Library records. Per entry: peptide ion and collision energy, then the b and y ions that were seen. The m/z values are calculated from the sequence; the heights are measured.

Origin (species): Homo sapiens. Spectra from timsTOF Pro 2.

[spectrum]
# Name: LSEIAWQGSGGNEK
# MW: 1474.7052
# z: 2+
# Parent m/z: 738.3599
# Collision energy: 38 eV
| m/z (Th) | Abund | annotation |
| ----- | ----- | ----- |
| 443.250 | 77 | b4 |
| 514.287 | 99 | b5 |
| 648.295 | 52 | y7 |
| 700.366 | 67 | b6 |
| 776.353 | 79 | y8 |
| 828.425 | 100 | b7 |
| 885.446 | 91 | b8 |
| 962.433 | 72 | y9 |
| 972.479 | 46 | b9 |
| 1033.470 | 52 | y10 |
| 1146.554 | 66 | y11 |

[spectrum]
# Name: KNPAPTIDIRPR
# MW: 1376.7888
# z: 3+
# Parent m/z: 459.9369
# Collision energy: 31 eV
| m/z (Th) | Abund | annotation |
| ----- | ----- | ----- |
| 271.182 | 33 | y4++ |
| 272.172 | 100 | y2 |
| 475.769 | 61 | b9++ |
| 484.288 | 80 | y8++ |
| 519.806 | 17 | y9++ |
| 541.357 | 67 | y4 |
| 568.333 | 91 | y10++ |
| 656.384 | 57 | y5 |
| 769.468 | 49 | y6 |
| 837.446 | 35 | b8 |
| 870.516 | 41 | y7 |
| 950.531 | 64 | b9 |
| 967.568 | 36 | y8 |
| 1038.605 | 17 | y9 |

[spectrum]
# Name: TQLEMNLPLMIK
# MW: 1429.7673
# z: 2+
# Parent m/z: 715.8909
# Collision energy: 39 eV
| m/z (Th) | Abund | annotation |
| ----- | ----- | ----- |
| 230.114 | 100 | b2 |
| 343.198 | 35 | b3 |
| 391.237 | 19 | y3 |
| 472.240 | 65 | b4 |
| 504.321 | 35 | y4 |
| 601.374 | 59 | y5 |
| 603.281 | 47 | b5 |
| 714.458 | 44 | y6 |
| 717.324 | 42 | b6 |
| 828.501 | 24 | y7 |
| 830.408 | 40 | b7 |
| 927.460 | 34 | b8 |
| 959.542 | 69 | y8 |
| 1040.544 | 31 | b9 |
| 1088.584 | 59 | y9 |
| 1201.668 | 92 | y10 |
| 1329.727 | 35 | y11 |

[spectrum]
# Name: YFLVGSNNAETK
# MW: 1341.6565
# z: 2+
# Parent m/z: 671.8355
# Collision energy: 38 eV
| m/z (Th) | Abund | annotation |
| ----- | ----- | ----- |
| 311.139 | 82 | b2 |
| 424.223 | 36 | b3 |
| 580.313 | 63 | b5 |
| 763.358 | 50 | y7 |
| 820.380 | 93 | y8 |
| 919.448 | 35 | y9 |
| 1032.532 | 68 | y10 |
| 1095.510 | 38 | b10 |
| 1196.558 | 100 | b11 |

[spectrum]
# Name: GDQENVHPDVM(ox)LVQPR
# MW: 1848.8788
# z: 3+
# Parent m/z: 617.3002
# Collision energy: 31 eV
| m/z (Th) | Abund | annotation |
| ----- | ----- | ----- |
| 400.230 | 26 | y3 |
| 430.157 | 28 | b4 |
| 499.299 | 36 | y4 |
| 535.787 | 28 | y9++ |
| 544.200 | 34 | b5 |
| 604.316 | 29 | y10++ |
| 612.383 | 37 | y5 |
| 643.268 | 13 | b6 |
| 653.850 | 100 | y11++ |
| 710.872 | 42 | y12++ |
| 759.418 | 23 | y6 |
| 775.393 | 36 | y13++ |
| 839.422 | 39 | y14++ |
| 858.487 | 15 | y7 |
| 896.936 | 27 | y15++ |
| 973.514 | 10 | y8 |
| 1070.566 | 20 | y9 |
| 1091.475 | 19 | b10 |
| 1238.511 | 14 | b11 |